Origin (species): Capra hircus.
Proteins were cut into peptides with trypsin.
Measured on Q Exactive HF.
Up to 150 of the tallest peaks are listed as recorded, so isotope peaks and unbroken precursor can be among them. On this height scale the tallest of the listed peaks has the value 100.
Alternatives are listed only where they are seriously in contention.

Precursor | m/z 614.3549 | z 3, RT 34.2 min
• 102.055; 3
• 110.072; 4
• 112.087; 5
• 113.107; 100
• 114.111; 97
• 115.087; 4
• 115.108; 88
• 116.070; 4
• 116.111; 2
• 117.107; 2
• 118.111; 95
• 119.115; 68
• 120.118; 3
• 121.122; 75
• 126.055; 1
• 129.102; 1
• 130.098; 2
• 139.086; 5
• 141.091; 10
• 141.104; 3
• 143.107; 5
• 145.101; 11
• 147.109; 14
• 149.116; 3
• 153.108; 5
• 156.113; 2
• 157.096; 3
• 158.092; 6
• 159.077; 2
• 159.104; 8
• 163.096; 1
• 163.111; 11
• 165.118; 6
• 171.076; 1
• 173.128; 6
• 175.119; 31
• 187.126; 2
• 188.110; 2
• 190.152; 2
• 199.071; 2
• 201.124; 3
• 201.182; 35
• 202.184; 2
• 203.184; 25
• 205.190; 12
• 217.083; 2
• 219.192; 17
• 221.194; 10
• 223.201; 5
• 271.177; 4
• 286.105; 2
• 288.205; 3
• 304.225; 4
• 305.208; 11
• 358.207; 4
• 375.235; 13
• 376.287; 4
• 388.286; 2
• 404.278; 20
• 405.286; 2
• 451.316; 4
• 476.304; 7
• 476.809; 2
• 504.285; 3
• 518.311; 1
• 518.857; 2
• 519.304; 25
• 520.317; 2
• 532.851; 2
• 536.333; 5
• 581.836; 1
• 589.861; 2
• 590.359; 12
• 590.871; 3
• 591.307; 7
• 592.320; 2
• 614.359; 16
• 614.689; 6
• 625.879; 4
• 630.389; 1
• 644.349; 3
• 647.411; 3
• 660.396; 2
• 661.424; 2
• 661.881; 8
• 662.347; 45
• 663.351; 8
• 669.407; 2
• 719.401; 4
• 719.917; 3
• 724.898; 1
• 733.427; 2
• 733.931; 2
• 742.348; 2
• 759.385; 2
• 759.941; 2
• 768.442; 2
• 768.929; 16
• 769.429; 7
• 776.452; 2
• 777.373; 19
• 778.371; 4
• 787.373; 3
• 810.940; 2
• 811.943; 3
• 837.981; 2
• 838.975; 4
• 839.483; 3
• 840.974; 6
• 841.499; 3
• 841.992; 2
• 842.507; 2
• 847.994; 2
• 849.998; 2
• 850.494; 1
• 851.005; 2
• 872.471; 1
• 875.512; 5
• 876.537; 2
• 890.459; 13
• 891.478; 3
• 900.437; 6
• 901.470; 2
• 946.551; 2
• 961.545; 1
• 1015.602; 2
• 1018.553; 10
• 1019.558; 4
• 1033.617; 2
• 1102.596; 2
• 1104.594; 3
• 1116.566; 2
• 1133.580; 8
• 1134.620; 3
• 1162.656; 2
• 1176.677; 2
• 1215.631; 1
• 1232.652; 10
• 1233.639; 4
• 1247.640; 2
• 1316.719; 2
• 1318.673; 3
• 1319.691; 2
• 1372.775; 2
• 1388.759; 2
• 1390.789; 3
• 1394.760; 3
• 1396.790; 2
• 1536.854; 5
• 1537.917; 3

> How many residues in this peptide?
Length: 11 residues.

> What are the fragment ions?
102.055: E immonium
112.087: R-NH3 immonium
113.107: reporter
114.111: reporter
115.108: reporter
116.111: reporter
117.107: reporter
118.111: reporter
119.115: reporter
120.118: reporter
121.122: reporter
158.092: y1-NH3
159.077: int. AS
173.128: int. SL-CO
175.119: y1
199.071: int. SE-H2O
201.124: int. SL
217.083: int. SE
271.177: y2-NH3
288.205: y2
358.207: y3-NH3
375.235: y3
376.287: a1
404.278: b1
476.304: b3^2
476.809: b3^2 M+1
504.285: y4
519.304: b2
532.851: b4^2
590.359: b5^2
591.307: y5
614.359: prec^3
614.689: prec^3 M+1
625.879: b6^2
660.396: b7-H2O^2
661.881: y9^2
662.347: y6
663.351: y6 M+1
669.407: b7^2
719.401: y10^2
733.931: b8^2
768.442: b9-H2O^2
768.929: b9-NH3^2
769.429: b9-NH3^2 M+1
777.373: y7
778.371: y7 M+1
890.459: y8
1536.854: b9-NH3

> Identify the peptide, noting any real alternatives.
[iTRAQ8plex]-VDK[iTRAQ8plex]LDASESLR
Certainty: high
Other candidates: nothing close

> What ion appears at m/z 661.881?
Ion: y9^2. m/z: 661.881. Corresponds to the last 9 residues (KLDASESLR), charge 2+.

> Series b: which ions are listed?
b1, b2, b3, b4, b5, b6, b7 and b8.